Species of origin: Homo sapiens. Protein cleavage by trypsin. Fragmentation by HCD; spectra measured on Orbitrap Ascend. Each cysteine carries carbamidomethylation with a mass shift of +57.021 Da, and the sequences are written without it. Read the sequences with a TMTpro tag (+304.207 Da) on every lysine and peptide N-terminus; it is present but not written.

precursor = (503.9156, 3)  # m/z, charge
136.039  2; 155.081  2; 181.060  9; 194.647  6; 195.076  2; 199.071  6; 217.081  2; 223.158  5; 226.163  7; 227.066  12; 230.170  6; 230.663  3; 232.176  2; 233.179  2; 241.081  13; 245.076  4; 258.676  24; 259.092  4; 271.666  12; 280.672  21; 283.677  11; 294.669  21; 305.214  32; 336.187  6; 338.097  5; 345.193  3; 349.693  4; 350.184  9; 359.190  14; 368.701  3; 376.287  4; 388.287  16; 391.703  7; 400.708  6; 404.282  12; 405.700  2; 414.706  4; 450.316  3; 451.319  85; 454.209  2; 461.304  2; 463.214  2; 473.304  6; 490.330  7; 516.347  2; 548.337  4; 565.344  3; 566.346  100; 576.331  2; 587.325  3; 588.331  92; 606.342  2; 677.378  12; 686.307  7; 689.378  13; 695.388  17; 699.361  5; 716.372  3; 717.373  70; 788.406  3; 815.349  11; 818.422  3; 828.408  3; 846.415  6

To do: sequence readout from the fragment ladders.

In neutral form, the 3+ precursor at m/z 503.9156 has a mass of 1508.725 Da.

y series read C-terminus first; origin at water plus a proton (19.018):
y1 451.319: +432.301 = K(+304.21)
y2 566.346: +115.027 = D
y3 695.388: +129.042 = E
Subtract the last y ion from the whole peptide (MH+): 814.34 = an unassigned stretch

b ions in order from the N-terminus, measured from a proton (1.007):
b1 404.282: +403.275 = V with the terminal +304.21
b 686.307: +282.025 = an unassigned stretch
b 815.349: +129.042 = E
MH+ less water exceeds the last b ion by 676.37, corresponding to an unassigned stretch

The steps fix V[gap 282.025]EEDK, where a mass stands for residues that they leave open.

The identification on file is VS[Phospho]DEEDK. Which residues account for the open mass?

Gap 282.025 -> S[Phospho]D (282.025)
Calculated mass 1508.726 Da; observed 1508.725 Da.

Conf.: secure
Fragment matches: 451.32 [y1]; 226.16 [y1^2]; 566.35 [y2]; 283.68 [y2^2]; 695.39 [y3]; 404.28 [b1]; 686.31 [b3]; 815.35 [b4]; 548.34 [y2-H2O]; 677.38 [y3-H2O]; 473.30 [b2-H3PO4]; 588.33 [b3-H3PO4]; 717.37 [b4-H3PO4]; 846.42 [b5-H3PO4]; 376.29 [a1]; 217.08 [internal DE-CO]; 227.07 [internal DE-H2O]; 241.08 [internal EE-H2O]; 245.08 [internal DE]; 259.09 [internal EE]; 305.21 [whole tag]